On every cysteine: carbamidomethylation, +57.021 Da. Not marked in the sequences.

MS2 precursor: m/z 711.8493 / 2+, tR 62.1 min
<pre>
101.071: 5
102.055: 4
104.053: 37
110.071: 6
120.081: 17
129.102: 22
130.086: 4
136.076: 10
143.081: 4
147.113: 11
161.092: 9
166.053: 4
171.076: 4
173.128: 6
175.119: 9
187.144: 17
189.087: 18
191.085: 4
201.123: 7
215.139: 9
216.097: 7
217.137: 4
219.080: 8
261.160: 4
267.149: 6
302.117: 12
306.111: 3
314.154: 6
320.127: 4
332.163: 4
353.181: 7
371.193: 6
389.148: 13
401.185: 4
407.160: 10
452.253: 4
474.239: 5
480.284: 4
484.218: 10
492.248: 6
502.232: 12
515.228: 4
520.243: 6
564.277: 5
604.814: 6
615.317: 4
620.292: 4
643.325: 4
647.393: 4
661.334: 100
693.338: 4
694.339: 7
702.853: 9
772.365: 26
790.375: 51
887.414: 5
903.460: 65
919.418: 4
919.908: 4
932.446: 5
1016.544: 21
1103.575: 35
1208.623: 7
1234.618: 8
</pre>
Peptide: TSMSLIEPGCTVK (0.99)
Modified residues: only the fixed ones | Calculated mass: 1421.6894 Da | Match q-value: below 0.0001 | Order taken from the database: T1-S2, G9-V12
Interpreted peaks:
Imm-E	102.055
Imm-M	104.053
y1-H2O	129.102
y1-NH3	130.086
y1	147.113
a2	161.092
b2-H2O	171.076
SL-CO internal	173.128
b2	189.087
SM-CO internal	191.085
SL internal	201.123
SM internal	219.080
b3-H2O	302.117
SMS internal	306.111
MSL-H2O internal	314.154
b3	320.127
MSL internal	332.163
b4-H2O	389.148
b4	407.160
a5	492.248
b5-H2O	502.232
PGCTV internal	515.228
b5	520.243
y5	564.277
b6-H2O	615.317
y6-H2O	643.325
y6	661.334
precursor-H2O(2+)	702.853
y7-H2O	772.365
y7	790.375
y8	903.460
y9	1016.544
y10	1103.575
y11	1234.618

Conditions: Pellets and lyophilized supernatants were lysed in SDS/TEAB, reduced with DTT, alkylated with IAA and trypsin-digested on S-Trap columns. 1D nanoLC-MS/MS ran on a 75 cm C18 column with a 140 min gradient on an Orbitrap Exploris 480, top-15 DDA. Cleaved with trypsin. These are HCD spectra acquired on Orbitrap Exploris 480.